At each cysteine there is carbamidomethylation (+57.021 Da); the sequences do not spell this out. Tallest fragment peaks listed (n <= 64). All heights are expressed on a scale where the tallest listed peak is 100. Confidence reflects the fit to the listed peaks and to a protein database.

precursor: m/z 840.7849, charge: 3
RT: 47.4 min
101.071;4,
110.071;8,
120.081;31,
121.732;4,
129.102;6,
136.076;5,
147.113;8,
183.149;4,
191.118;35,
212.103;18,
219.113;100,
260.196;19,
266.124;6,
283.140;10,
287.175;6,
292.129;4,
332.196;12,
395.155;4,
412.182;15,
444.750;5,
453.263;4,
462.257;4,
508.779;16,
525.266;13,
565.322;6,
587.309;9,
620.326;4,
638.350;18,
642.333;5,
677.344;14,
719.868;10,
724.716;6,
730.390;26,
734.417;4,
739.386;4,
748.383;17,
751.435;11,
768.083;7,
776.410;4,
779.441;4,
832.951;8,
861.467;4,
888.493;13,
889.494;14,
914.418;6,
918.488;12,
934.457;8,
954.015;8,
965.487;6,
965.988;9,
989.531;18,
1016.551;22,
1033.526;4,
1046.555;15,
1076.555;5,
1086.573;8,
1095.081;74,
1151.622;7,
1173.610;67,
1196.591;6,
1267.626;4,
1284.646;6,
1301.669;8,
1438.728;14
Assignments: 101.071 imm(Q) | 110.071 imm(H) | 120.081 imm(F) | 129.102 y1-H2O+ | 147.113 y1+ | 191.118 a2+ | 212.103 internal PN | 219.113 b2+ | 260.196 y2+ | 266.124 internal HQ | 283.140 internal PNA | 332.196 b3+ | 412.182 internal PNAE | 462.257 y4+ | 525.266 internal PNAEI | 587.309 y13++ | 620.326 y6+ | 638.350 internal PNAEIL | 642.333 y14-H2O++ | 677.344 y7+ | 719.868 y15++ | 730.390 y22+++ | 748.383 y8+ | 768.083 y23+++ | 776.410 y16++ | 832.951 y17++ | 861.467 y9+ | 889.494 y18++ | 918.488 y10+ | 954.015 y19++ | 989.531 y11+ | 1046.555 y21++ | 1076.555 y12+ | 1086.573 y22-NH3++ | 1095.081 y22++ | 1151.622 y23++ | 1173.610 y13+ | 1284.646 y14-NH3+ | 1301.669 y14+ | 1438.728 y15+
Sequence: FALPNAEILIHQPSAGLAGSASDIK [almost certain]
Modified residues: none
Mass error: -2.2 ppm
Backbone bonds with an ion: 20 of 24
Probable co-eluting peptide: GFPLAYVGDVVGTGSSR/2 at m/z 841.43, with 934.457 y10+ | 1033.526 y11+ | 1196.591 y12+ | 1267.626 y13+

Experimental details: The protease here was trypsin. Mass spectrometer: Orbitrap Exploris 480. Fragmentation method: HCD.